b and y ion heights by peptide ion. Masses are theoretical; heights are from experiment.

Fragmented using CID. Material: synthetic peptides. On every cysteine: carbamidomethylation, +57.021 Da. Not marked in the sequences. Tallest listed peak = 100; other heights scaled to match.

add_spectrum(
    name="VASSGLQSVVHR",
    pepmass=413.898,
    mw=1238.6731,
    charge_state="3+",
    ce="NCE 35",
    ms2=[(171.113,9,"b2"),(175.119,1,"y1"),(312.178,1,"y2"),(345.177,3,"b4"),(402.198,13,"b5"),(448.259,2,"y8 2+"),(491.775,2,"y9 2+"),(535.291,100,"y10 2+"),(570.810,13,"y11 2+"),(597.347,2,"y5")]
)

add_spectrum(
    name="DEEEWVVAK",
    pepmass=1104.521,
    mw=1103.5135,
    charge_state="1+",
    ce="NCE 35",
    ms2=[(317.218,4,"y3"),(374.119,9,"b3"),(416.287,12,"y4"),(503.162,20,"b4"),(602.366,33,"y5"),(689.241,56,"b5"),(731.409,20,"y6"),(788.310,100,"b6"),(860.451,21,"y7"),(887.378,55,"b7"),(958.415,35,"b8"),(989.494,43,"y8")]
)

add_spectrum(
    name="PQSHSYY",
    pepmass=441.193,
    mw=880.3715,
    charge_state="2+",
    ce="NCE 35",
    ms2=[(182.081,29,"y1"),(225.608,5,"b4 2+"),(226.119,13,"b2"),(269.124,17,"b5 2+"),(313.151,4,"b3"),(328.637,18,"y5 2+"),(345.145,37,"y2"),(350.656,83,"b6 2+"),(432.177,100,"y3"),(450.210,17,"b4"),(537.242,42,"b5"),(569.235,3,"y4"),(656.267,18,"y5"),(700.305,30,"b6"),(784.326,7,"y6")]
)

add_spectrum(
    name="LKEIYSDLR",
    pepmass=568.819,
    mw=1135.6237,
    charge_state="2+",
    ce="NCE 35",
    ms2=[(175.119,3,"y1"),(242.186,17,"b2"),(288.203,75,"y2"),(371.229,16,"b3"),(403.230,2,"y3"),(484.313,14,"b4"),(490.262,10,"y4"),(512.277,20,"y8 2+"),(647.376,7,"b5"),(653.325,38,"y5"),(734.408,2,"b6"),(766.409,32,"y6"),(849.435,79,"b7"),(895.452,100,"y7"),(962.519,2,"b8")]
)

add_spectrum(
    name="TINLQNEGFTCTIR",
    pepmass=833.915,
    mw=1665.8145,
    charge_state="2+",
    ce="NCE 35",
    ms2=[(288.203,4,"y2"),(329.182,17,"b3"),(389.251,13,"y3"),(442.266,14,"b4"),(549.281,40,"y4"),(570.325,11,"b5"),(613.285,10,"y10 2+"),(650.329,77,"y5"),(669.827,8,"y11 2+"),(684.367,8,"b6"),(726.849,98,"y12 2+"),(783.391,1,"y13 2+"),(797.397,28,"y6"),(813.410,18,"b7"),(854.419,100,"y7"),(870.432,4,"b8"),(983.461,48,"y8"),(1017.500,13,"b9"),(1097.504,96,"y9"),(1118.548,9,"b10"),(1225.563,55,"y10"),(1278.578,6,"b11"),(1338.647,20,"y11"),(1379.626,3,"b12"),(1452.690,11,"y12"),(1492.710,7,"b13")]
)

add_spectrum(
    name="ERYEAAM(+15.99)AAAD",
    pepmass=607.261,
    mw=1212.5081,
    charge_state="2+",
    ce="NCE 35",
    ms2=[(205.082,5,"y2"),(276.119,2,"y3"),(347.156,3,"y4"),(434.187,1,"b7 2+"),(469.705,13,"b8 2+"),(494.192,4,"y5"),(505.224,54,"b9 2+"),(540.743,100,"b10 2+"),(565.229,2,"y6"),(578.257,3,"b4"),(636.266,2,"y7"),(649.294,4,"b5"),(720.331,6,"b6"),(867.367,7,"b7"),(928.372,1,"y9"),(938.404,7,"b8"),(1009.441,20,"b9")]
)